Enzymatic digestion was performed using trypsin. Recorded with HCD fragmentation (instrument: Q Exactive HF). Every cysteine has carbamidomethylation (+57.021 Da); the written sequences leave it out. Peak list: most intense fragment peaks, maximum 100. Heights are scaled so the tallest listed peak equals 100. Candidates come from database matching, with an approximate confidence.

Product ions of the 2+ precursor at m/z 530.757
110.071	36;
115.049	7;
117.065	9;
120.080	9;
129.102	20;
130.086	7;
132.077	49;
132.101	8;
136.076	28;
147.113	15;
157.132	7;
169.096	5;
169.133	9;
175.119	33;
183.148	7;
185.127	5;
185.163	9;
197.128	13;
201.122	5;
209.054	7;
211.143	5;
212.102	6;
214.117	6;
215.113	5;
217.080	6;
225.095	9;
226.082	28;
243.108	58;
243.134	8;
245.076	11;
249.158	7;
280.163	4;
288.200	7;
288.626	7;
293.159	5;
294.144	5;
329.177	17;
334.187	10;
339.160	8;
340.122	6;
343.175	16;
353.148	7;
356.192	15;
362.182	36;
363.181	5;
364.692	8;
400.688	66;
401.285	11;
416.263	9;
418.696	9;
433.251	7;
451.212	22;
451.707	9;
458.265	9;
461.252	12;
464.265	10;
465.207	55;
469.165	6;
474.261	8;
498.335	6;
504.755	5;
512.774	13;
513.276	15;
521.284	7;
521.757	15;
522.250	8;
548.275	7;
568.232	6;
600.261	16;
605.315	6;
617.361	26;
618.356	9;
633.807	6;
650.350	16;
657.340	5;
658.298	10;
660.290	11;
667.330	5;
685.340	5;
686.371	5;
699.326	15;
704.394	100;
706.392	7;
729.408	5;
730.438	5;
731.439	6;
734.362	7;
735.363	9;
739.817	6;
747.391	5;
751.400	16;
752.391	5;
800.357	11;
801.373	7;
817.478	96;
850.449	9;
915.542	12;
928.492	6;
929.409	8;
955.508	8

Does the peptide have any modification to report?
Yes, this peptide has cyclisation to pyroglutamate on the N-terminus.

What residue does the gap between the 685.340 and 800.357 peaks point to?
Between the peaks lies a gap of 115.017, matching aspartate (D), for which the residue mass is 115.027.

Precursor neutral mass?
1059.499 Da, which is the difference m/z − 1.00728 multiplied by 2.

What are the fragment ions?
132.101 is y1 | 600.261 is y5 | 699.326 is y6 | 418.696 is y7²⁺ | 362.182 is b3 | 461.252 is b4 | 548.275 is b5 | 685.340 is b6 | 343.175 is b6²⁺ | 800.357 is b7 | 400.688 is b7²⁺ | 929.409 is b8 | 465.207 is b8²⁺ | 243.134 is y2-H2O | 667.330 is b6-H2O | 197.128 is a2 | 334.187 is a3 | 433.251 is a4 | 521.757 is parent-H2O²⁺ | 522.250 is parent-NH3²⁺ | 340.122 is int. SHD | 469.165 is int. SHDE | 110.071 is Imm-H

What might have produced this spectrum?
- (pyro)-QLHVSHDEL (99%)
Likely interfering peptide: NQLSSEILR/2 at m/z 530.30, with 175.119 is y1 | 243.108 is b2 | 288.200 is y2 | 356.192 is b3 | 401.285 is y3 | 617.361 is y5 | 704.394 is y6 | 817.478 is y7